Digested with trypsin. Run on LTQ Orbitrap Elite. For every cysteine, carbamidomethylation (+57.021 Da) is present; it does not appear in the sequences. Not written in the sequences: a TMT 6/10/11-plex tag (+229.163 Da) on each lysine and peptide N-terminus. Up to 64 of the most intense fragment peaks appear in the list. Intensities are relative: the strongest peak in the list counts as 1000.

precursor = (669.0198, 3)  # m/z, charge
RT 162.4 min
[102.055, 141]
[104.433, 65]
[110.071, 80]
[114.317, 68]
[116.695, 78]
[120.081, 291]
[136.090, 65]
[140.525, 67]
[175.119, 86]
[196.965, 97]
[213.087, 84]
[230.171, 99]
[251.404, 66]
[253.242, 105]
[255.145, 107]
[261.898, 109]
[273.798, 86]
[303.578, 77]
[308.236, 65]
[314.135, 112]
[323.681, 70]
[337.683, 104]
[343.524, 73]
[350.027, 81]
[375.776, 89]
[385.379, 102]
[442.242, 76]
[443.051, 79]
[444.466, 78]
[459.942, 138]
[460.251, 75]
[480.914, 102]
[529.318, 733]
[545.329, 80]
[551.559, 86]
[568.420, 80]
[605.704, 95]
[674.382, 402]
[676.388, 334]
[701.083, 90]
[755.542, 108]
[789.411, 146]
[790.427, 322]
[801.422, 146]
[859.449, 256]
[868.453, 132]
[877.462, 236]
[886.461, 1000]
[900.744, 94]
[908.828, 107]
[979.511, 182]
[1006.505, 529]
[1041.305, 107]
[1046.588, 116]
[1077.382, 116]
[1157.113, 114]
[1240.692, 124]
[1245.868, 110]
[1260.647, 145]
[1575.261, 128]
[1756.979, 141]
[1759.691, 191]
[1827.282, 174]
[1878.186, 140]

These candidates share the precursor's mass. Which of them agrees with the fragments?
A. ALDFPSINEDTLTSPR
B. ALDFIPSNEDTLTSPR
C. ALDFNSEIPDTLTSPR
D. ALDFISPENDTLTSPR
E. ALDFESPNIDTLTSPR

Candidate C, ALDFNSEIPDTLTSPR. b and y ions matched: 6 for A, 6 for B, 10 for C, 6 for D and 6 for E.

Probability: 0.99
Interpreted peaks: 175.119 y1, 460.251 y4, 674.382 y6, 789.411 y7, 886.461 y8, 529.318 b3, 676.388 b4, 790.427 b5, 877.462 b6, 1006.505 b7, 255.145 y2-NH3, 442.242 y4-H2O, 868.453 y8-H2O, 859.449 b6-H2O, 213.087 int. PD, 314.135 int. PDT, 102.055 imm(E), 120.081 imm(F), 230.171 cleaved tag